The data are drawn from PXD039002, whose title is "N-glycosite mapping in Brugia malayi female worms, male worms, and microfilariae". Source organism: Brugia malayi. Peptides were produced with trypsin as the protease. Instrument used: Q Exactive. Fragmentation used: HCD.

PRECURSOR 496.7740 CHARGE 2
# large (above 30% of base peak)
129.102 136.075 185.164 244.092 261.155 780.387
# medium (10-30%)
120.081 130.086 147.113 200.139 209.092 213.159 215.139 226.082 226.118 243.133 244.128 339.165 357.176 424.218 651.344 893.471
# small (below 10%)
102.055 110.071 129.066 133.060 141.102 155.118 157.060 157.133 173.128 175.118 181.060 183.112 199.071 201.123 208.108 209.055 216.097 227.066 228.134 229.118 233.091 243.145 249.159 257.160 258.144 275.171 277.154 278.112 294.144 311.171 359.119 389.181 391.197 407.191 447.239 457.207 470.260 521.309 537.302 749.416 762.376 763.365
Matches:
  VLENLYNK	0.99
Modifications: none
Chemical formula: C45H73N11O14
Theoretical neutral mass: 991.5338 Da
Intensity explained: 79%
Backbone bonds with an ion: 7 of 7
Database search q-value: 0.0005
Observed mass: 991.533 Da
Annotation:
- y1, 147.113
- y2, 261.155
- y3, 424.218
- y4, 537.302
- y5, 651.344
- y6, 780.387
- y7, 893.471
- y7^2, 447.239
- b2, 213.159
- y1-18, 129.102
- y1-17, 130.086
- y2-18, 243.145
- y2-17, 244.128
- y3-17, 407.191
- y6-18, 762.376
- y6-17, 763.365
- a2, 185.164
- internal NL-28, 200.139
- internal LE-28, 215.139
- internal EN-28, 216.097
- internal EN-18, 226.082
- internal NL, 228.134
- internal LE, 243.133
- internal EN, 244.092
- internal LY-28, 249.159
- internal LY, 277.154
- internal YN, 278.112
- internal LEN-18, 339.165
- internal LEN, 357.176
- internal NLY, 391.197
- internal LENL, 470.260
- imm. E, 102.055
- imm. Y, 136.075